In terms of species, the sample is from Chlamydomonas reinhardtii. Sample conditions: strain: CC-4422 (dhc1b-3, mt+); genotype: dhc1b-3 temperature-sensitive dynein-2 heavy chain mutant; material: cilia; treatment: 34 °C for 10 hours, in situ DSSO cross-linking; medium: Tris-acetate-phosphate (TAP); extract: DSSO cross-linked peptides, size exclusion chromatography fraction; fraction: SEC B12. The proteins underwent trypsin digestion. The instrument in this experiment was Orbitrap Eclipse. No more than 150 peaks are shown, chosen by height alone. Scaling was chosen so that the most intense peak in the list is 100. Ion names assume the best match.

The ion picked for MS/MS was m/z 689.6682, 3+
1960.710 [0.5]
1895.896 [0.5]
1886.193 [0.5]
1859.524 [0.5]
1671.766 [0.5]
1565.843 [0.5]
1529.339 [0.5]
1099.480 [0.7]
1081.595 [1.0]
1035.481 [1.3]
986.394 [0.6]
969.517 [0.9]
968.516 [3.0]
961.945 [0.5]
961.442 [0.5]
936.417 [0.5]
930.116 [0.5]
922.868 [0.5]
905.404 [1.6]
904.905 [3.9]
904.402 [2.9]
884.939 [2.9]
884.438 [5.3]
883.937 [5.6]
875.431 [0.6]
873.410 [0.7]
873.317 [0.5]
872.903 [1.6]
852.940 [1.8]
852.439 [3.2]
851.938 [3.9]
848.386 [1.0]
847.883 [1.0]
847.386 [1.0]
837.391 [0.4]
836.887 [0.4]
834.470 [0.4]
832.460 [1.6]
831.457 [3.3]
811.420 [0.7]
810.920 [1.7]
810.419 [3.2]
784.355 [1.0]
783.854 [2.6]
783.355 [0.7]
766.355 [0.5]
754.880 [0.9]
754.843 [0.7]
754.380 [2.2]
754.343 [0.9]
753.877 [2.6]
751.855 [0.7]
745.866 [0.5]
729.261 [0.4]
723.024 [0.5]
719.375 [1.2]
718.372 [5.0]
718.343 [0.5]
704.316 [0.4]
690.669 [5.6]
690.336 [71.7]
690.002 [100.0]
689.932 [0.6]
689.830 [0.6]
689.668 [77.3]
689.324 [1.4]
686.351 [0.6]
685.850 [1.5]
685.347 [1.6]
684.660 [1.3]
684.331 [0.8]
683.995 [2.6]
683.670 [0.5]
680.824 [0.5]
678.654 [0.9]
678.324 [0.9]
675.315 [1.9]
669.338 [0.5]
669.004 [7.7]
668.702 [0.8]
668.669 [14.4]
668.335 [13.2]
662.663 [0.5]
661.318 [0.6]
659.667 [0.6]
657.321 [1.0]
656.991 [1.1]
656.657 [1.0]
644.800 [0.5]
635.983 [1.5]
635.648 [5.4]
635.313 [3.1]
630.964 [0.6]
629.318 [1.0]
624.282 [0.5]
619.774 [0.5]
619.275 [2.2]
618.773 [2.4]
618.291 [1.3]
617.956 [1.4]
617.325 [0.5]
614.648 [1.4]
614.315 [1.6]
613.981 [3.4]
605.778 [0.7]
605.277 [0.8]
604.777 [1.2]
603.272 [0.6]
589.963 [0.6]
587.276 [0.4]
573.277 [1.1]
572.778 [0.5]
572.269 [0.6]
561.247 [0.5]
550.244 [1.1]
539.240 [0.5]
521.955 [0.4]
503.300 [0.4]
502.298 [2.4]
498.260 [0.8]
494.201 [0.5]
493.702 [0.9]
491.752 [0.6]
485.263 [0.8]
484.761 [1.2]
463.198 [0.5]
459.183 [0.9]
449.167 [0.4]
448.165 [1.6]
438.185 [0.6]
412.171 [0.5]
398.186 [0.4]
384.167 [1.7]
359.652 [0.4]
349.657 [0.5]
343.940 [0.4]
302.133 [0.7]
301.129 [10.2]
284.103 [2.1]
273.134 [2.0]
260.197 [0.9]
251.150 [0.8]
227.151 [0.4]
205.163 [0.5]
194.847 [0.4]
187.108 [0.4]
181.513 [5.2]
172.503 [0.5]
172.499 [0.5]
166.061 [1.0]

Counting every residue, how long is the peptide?
16 residues.

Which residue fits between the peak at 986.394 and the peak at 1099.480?
Peak-to-peak difference 113.086; matches leucine or isoleucine (L/I), residue mass 113.084.

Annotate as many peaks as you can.
y2 260.197, y4 502.298, y5 617.325, y6 718.372, y7 831.457, y8 968.516, y8++ 484.761, y9 1081.595, y11++ 685.347, y12++ 753.877, y13++ 810.419, y14++ 883.937, y15+++ 635.313, b2 301.129, b3 448.165, b4 561.247, b5++ 349.657, b7 986.394, b7++ 493.702, b8 1099.480, b8++ 550.244, b9++ 618.773, b10++ 675.315, b12++ 783.355, b13++ 847.386, b14++ 904.402, y14-CH4SO++ 851.938, y14-NH3++ 875.431, b3-CH4SO 384.167, b8-CH4SO 1035.481, a2 273.134, parent-CH4SO+++ 668.335, parent-H2O+++ 683.670, parent-NH3+++ 683.995, parent+++ 689.668, int. LH 251.150, int. HM[Oxidation]L 398.186, int. TDQN 459.183, int. LHC[Carbamidomethyl]Q 539.240, b2 M+1 302.133, b3 M+1 449.167, y8++ M+1 485.263, b7++ M+1 494.201, y4 M+1 503.300, b9++ M+1 619.275, b9++ M+2 619.774, y15+++ M+1 635.648, y15+++ M+2 635.983, parent-CH4SO+++ M+1 668.669, parent-CH4SO+++ M+2 669.004, parent-CH4SO+++ M+3 669.338, parent-NH3+++ M+1 684.331, parent-NH3+++ M+2 684.660, y11++ M+1 685.850, y11++ M+2 686.351, parent+++ M+1 690.002, parent+++ M+2 690.336, parent+++ M+3 690.669, y6 M+1 719.375, y12++ M+1 754.380, y12++ M+2 754.880, y13++ M+1 810.920, y13++ M+2 811.420, y7 M+1 832.460, b13++ M+1 847.883, b13++ M+2 848.386, y14-CH4SO++ M+1 852.439, y14-CH4SO++ M+2 852.940, y14++ M+1 884.438, y14++ M+2 884.939, b14++ M+1 904.905, b14++ M+2 905.404, y8 M+1 969.517

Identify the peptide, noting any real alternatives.
YHM[Oxidation]LHC[Carbamidomethyl]QLHITDQNIK
How sure: confident
Lower-ranked matches: nothing close